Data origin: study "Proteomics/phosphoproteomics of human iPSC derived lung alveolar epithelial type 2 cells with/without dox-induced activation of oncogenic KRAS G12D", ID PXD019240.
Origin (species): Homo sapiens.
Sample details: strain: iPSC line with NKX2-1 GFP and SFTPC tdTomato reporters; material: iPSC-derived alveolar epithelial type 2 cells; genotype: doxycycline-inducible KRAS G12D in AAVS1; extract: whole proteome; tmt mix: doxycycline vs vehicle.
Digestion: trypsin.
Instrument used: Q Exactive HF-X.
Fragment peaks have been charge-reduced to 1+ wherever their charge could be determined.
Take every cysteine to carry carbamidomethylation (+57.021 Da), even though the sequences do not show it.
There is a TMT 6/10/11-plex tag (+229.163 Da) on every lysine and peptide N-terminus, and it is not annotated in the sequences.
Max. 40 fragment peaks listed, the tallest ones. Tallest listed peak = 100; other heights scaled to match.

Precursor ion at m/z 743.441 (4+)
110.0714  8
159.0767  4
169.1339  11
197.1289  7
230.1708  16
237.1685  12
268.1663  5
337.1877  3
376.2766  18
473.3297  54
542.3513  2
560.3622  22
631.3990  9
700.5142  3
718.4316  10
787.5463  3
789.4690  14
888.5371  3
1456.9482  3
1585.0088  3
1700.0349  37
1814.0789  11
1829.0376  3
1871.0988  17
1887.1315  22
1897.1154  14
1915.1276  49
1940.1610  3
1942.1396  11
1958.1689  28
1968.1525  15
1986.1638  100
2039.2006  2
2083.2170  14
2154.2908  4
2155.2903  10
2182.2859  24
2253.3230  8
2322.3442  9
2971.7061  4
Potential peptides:
#1 LKSPSQKQDGGTAPVASASPK, probability 99%
Formula: C119[13C]16H228N30[15N]4O39; Monoisotopic mass: 2969.7321 Da; Bond coverage: 15 of 20; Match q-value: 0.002; Taxon: Homo sapiens; Precursor neutral mass: 2969.735 Da
Peak labels:
mz,ion
159.0767,int GT
169.1339,int PV-CO
197.1289,int PV
230.1708,tag ion
237.1685,y2(2+)
268.1663,int APV
376.2766,y1
473.3297,y2
542.3513,y3-H2O
560.3622,y3
631.3990,y4
700.5142,b2
718.4316,y5
787.5463,b3
789.4690,y6
888.5371,y7
1456.9482,b7
1585.0088,b8
1700.0349,b9
1814.0789,b11
1887.1315,a12
1897.1154,b12-H2O
1915.1276,b12
1958.1689,a13
1968.1525,b13-H2O
1986.1638,b13
2083.2170,b14
2154.2908,a15
2182.2859,b15
2253.3230,b16
2322.3442,b17-H2O